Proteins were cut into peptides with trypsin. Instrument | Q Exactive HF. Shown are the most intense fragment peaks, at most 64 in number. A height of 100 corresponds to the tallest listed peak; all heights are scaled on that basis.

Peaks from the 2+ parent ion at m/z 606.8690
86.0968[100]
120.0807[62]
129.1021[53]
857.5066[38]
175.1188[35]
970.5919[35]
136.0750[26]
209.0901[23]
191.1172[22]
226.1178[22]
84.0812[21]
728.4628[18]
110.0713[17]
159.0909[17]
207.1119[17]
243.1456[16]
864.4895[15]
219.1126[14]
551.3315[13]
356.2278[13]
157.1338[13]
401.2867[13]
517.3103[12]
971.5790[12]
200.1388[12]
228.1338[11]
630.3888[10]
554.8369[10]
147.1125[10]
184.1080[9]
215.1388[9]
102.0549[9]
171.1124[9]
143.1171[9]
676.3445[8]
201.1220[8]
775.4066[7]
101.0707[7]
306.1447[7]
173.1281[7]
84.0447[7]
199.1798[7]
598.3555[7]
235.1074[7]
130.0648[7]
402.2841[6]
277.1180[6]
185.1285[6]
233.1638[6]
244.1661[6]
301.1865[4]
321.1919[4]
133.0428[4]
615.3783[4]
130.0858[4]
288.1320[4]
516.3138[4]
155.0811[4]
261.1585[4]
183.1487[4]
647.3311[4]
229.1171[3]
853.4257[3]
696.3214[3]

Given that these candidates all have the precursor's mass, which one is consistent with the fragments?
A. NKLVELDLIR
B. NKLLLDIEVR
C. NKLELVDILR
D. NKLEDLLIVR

C: NKLELVDILR.

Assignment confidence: high, 99%
Identified fragments:
86.0968,Imm-L/I
857.5066,y(7)
175.1188,y(1)
970.5919,y(8)
226.1178,b(2)-NH3
84.0812,Imm-K-NH3
728.4628,y(6)
243.1456,b(2)
356.2278,b(3)
401.2867,y(3)
102.0549,Imm-E
84.0447,Imm-E-H2O
598.3555,b(5)
615.3783,y(5)
516.3138,y(4)